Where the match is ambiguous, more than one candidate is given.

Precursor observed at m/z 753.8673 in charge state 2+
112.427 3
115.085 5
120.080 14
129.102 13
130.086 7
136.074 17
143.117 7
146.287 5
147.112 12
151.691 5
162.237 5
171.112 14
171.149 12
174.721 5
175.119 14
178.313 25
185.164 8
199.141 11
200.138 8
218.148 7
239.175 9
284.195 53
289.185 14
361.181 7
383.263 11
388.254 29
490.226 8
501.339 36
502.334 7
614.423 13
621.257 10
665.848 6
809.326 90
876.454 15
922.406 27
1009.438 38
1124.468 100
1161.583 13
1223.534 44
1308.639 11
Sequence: GLLVDSLGMMEADR, high
Matched intensity: 57% | Backbone bonds with an ion: 10 of 13 | Measured neutral mass: 1505.720 Da
Peak annotations: 143.117 -> a2+; 171.112 -> b2+; 175.119 -> y1+; 284.195 -> b3+; 361.181 -> y3+; 383.263 -> b4+; 490.226 -> y4+; 621.257 -> y5+; 809.326 -> y7+; 922.406 -> y8+; 1009.438 -> y9+; 1124.468 -> y10+; 1223.534 -> y11+

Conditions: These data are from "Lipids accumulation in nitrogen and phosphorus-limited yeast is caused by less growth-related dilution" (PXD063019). Organisms in this study: Yarrowia lipolytica and Rhodotorula toruloides. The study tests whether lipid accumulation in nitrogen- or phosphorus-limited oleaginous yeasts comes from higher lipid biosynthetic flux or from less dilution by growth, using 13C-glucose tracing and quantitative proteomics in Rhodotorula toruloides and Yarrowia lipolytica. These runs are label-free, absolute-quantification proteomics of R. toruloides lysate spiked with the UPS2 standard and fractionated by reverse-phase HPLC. Experimental condition: strain: IFO0880; material: cells; method: label-free data-dependent acquisition, Orbitrap Fusion Lumos. The peptides come from proteins digested with trypsin. Which fragmentation method? HCD.